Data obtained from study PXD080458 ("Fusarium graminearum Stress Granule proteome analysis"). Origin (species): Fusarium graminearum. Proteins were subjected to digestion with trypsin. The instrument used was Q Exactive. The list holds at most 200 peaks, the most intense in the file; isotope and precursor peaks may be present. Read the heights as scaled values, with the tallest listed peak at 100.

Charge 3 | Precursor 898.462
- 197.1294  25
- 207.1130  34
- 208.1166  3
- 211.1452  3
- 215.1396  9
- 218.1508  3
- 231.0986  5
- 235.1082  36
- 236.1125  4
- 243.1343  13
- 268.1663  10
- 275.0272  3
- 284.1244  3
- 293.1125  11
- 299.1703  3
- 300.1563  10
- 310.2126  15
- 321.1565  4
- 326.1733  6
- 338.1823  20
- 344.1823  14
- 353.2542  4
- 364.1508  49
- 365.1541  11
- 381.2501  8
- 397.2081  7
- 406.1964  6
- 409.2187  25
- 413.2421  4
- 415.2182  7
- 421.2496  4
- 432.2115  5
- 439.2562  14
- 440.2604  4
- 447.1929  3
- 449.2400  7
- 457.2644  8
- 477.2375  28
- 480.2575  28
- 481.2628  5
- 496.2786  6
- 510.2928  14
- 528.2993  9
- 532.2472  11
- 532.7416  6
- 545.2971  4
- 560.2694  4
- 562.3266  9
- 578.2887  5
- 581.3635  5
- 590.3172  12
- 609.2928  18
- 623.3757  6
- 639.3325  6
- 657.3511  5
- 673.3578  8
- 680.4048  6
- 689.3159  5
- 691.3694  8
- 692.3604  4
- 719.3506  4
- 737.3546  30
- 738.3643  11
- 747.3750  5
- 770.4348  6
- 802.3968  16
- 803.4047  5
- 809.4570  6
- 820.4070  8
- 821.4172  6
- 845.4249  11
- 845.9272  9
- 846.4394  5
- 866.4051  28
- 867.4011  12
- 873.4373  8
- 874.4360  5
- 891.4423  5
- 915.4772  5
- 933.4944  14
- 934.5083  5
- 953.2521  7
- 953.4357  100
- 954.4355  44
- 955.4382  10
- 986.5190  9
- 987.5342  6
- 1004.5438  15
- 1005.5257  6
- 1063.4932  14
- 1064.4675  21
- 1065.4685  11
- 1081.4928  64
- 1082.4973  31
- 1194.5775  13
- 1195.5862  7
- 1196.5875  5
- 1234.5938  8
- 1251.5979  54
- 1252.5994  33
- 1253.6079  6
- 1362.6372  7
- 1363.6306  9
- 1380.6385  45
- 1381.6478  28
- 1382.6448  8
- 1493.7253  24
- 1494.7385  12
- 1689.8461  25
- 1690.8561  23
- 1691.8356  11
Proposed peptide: AYEILTELAPVIEGLQSEQEAAYR
Assignment confidence: 99%
PTMs: none
Formula: C120H189N29O41
Calculated monoisotopic mass: 2692.3596 Da
Explained intensity: 87%
Backbone bonds with an ion: 20 of 23
From protein: Chromosome 1, complete genome (FGRAMPH1_01T04685, A0A1C3YIQ4)
Residues: 297-320
Order taken from the database: A1-Y2, P10-V11, Y23-R24
Peak identities:
197.1294 → internal PV
207.1130 → a2
208.1166 → a2 M+1
215.1396 → internal LT
231.0986 → internal TE
235.1082 → b2
236.1125 → b2 M+1
243.1343 → internal EI
268.1663 → internal APV
293.1125 → internal YE
299.1703 → internal GLQ
300.1563 → internal IEG
310.2126 → internal PVI
321.1565 → y2-NH3
326.1733 → internal LTE-H2O
338.1823 → y2
344.1823 → internal LTE
364.1508 → b3
365.1541 → b3 M+1
381.2501 → internal LAPV
406.1964 → internal YEI
409.2187 → y3
413.2421 → internal IEGL
415.2182 → internal TELA
439.2562 → internal PVIE
440.2604 → internal PVIE M+1
449.2400 → a4
457.2644 → internal EILT
477.2375 → b4
480.2575 → y4
481.2628 → y4 M+1
496.2786 → internal PVIEG
532.2472 → y9-H2O++
532.7416 → y9-NH3++
562.3266 → a5
590.3172 → b5
609.2928 → y5
673.3578 → b6-H2O
691.3694 → b6
719.3506 → y6-H2O
737.3546 → y6
738.3643 → y6 M+1
747.3750 → y13++
802.3968 → b7-H2O
803.4047 → b7-H2O M+1
820.4070 → b7
821.4172 → b7 M+1
845.4249 → y15++
845.9272 → y15++ M+1
866.4051 → y7
867.4011 → y7 M+1
915.4772 → b8-H2O
933.4944 → b8
953.4357 → y8
954.4355 → y8 M+1
955.4382 → y8 M+2
986.5190 → b9-H2O
1004.5438 → b9
1063.4932 → y9-H2O
1064.4675 → y9-NH3
1065.4685 → y9-NH3 M+1
1081.4928 → y9
1082.4973 → y9 M+1
1194.5775 → y10
1195.5862 → y10 M+1
1196.5875 → y10 M+2
1251.5979 → y11
1252.5994 → y11 M+1
1253.6079 → y11 M+2
1362.6372 → y12-H2O
1363.6306 → y12-NH3
1380.6385 → y12
1381.6478 → y12 M+1
1382.6448 → y12 M+2
1493.7253 → y13
1494.7385 → y13 M+1
1689.8461 → y15
1690.8561 → y15 M+1